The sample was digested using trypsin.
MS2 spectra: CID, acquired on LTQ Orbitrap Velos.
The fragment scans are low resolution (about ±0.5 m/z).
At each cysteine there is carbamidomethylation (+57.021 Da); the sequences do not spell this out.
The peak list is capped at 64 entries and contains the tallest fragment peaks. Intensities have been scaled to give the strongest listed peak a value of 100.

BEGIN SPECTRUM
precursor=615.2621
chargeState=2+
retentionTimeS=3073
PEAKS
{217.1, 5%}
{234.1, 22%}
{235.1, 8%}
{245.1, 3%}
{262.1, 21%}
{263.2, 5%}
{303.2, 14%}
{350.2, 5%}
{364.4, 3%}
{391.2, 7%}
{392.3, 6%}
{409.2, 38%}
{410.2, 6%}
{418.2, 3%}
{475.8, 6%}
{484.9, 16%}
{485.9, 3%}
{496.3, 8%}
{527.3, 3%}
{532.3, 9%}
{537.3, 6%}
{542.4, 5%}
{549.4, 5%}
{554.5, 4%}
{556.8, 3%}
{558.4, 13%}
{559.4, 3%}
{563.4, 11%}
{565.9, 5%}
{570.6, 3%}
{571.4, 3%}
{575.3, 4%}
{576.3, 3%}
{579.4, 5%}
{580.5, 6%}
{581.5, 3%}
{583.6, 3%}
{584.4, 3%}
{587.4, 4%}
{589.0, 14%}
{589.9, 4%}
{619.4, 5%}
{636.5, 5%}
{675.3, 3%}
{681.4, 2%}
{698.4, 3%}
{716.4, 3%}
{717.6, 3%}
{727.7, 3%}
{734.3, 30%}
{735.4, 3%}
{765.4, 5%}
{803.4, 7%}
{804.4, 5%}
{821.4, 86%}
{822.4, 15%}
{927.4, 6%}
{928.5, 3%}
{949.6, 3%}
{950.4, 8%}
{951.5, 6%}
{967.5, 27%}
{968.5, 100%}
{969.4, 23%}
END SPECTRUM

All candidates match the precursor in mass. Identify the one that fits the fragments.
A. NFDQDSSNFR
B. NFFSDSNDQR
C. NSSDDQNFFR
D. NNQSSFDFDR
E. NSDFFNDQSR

Option B: NFFSDSNDQR. How many b and y ions match? 4 for A, 14 for B, 2 for C, 2 for D and 4 for E.

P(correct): 99%
Marked peaks:
mz,ion
303.2,y(2)
418.2,y(3)
532.3,y(4)
619.4,y(5)
734.3,y(6)
821.4,y(7)
968.5,y(8)
484.9,y(8)(2+)
558.4,y(9)(2+)
262.1,b(2)
409.2,b(3)
496.3,b(4)
698.4,b(6)
927.4,b(8)
716.4,y(6)-H2O
803.4,y(7)-H2O
950.4,y(8)-H2O
245.1,b(2)-NH3
391.2,b(3)-H2O
234.1,a(2)
410.2,b(3)+i
735.4,y(6)+i
822.4,y(7)+i
928.5,b(8)+i
969.4,y(8)+i